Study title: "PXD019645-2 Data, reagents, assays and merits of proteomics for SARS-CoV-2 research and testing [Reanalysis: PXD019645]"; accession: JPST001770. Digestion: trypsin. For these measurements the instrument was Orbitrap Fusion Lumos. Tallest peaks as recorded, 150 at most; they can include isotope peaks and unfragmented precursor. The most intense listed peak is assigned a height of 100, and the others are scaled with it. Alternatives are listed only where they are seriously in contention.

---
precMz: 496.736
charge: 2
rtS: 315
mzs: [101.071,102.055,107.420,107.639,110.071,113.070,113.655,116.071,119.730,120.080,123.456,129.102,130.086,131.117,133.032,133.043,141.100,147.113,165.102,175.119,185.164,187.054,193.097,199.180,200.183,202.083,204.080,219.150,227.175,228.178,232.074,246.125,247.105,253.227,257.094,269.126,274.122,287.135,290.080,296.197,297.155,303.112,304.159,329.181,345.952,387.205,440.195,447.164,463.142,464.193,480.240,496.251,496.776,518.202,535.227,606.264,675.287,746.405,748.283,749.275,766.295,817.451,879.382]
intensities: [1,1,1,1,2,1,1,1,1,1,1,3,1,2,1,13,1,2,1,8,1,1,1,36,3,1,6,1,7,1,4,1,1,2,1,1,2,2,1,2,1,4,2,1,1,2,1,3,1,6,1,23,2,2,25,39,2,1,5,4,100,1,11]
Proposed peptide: LLC(cam)AAC(cam)ER (very high, 99%)
PTMs: carbamidomethylation on C3 and carbamidomethylation on C6
Chemical formula: C39H69N13O13S2
Matched intensity: 82%
Neutral mass: 991.457 Da
Order not fixed by the main ion series: none
Assignments: 175.12: y1, 304.16: y2, 464.19: y3, 535.23: y4, 606.26: y5, 766.30: y6, 879.38: y7, 440.20: y7++, 227.18: b2, 387.21: b3, 287.14: y2-NH3, 447.16: y3-NH3, 518.20: y4-NH3, 748.28: y6-H2O, 749.28: y6-NH3, 199.18: a2, 204.08: int C(cam)A-CO, 232.07: int C(cam)A, 246.13: int LC(cam)-CO, 274.12: int LC(cam), 290.08: int C(cam)E, 303.11: int C(cam)AA, 463.14: int C(cam)AAC(cam), 102.06: immonium E, 133.04: immonium C(cam), 200.18: a2 isotope, 228.18: b2 isotope